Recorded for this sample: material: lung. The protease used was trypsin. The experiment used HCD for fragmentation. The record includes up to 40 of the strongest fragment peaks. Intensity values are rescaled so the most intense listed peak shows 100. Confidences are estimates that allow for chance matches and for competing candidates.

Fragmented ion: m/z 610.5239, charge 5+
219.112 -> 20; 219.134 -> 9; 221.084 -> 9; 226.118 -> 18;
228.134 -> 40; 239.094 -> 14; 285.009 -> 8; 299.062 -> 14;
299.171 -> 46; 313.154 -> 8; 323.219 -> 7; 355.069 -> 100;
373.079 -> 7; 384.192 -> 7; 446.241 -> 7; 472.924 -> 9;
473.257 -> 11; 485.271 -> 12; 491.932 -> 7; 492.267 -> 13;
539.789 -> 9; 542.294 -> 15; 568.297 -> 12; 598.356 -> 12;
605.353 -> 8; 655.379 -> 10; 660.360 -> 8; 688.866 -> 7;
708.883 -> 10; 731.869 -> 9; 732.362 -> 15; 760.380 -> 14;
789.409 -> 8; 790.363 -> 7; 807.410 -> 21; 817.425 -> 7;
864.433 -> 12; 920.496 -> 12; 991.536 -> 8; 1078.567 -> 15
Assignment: none found
Observed mass: 3047.583 Da